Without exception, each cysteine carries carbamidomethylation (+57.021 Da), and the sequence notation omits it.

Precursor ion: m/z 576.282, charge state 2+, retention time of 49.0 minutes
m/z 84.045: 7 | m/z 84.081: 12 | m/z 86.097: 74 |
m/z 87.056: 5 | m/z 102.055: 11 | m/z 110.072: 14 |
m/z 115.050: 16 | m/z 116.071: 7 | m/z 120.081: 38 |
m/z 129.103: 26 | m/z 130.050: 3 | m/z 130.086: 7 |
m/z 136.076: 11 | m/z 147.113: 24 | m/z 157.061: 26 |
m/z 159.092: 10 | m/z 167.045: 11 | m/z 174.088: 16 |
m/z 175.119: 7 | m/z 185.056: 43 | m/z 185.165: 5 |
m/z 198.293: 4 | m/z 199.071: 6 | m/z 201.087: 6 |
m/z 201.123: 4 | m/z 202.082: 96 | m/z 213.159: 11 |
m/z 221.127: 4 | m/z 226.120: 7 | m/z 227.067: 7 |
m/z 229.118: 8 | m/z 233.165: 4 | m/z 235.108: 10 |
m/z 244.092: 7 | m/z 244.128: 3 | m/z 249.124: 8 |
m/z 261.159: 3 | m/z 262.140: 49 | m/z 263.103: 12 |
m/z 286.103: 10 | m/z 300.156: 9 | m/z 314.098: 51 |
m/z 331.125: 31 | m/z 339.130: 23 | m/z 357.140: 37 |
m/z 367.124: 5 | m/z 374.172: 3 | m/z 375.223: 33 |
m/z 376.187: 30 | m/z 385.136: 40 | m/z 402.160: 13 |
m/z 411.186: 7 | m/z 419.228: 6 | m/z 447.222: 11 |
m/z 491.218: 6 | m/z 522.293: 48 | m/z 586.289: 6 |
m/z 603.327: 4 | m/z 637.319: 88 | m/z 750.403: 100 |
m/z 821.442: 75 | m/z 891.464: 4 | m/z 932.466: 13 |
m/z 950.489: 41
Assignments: y1 +K = 147.113, y2 +D = 262.140, y3 +L = 375.223, y4 +F = 522.293, y5 +D = 637.319, y6 +I = 750.403, y7 +A = 821.442, y8 +E = 950.489, b2 +SN = 202.082, b3 +E = 331.125, b4 +A = 402.160, y1-18 = 129.103, y1-17 = 130.086, y2-18 = 244.128, y8-18 = 932.466, b2-17 = 185.056, b3-17 = 314.098, b4-17 = 385.136, a2 = 174.088, internal EA = 201.087, internal ID-28 = 201.123, internal ID = 229.118, internal FL-28 = 233.165, internal DF-28 = 235.108, internal NE = 244.092, internal FL = 261.159, internal DF = 263.103, internal AID = 300.156, internal IDF = 376.187, internal AIDF = 447.222, internal DFLD = 491.218, imm E-18 = 84.045, imm K-17 = 84.081, imm L/I = 86.097, imm N = 87.056, imm E = 102.055, imm F = 120.081
Putative peptide: SNEAIDFLDK, probability 99%
Modifications: none
Intensity explained: 80%
Backbone bonds with an ion: 8 of 9
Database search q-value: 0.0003
Species: Sordaria macrospora
Cleavage: one end was not made by the enzyme
Order not shown by the fragments: S1-N2

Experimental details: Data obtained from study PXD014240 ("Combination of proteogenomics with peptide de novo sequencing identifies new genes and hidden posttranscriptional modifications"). The sample material stems from Sordaria macrospora. Experimental condition: strain: R19027 (wild type); genotype: wild type; genome: PRJNA391581; material: mycelium; time: 7 days; medium: BMM liquid medium; method: trypsin digestion, pH 8. Cleavage enzyme: trypsin.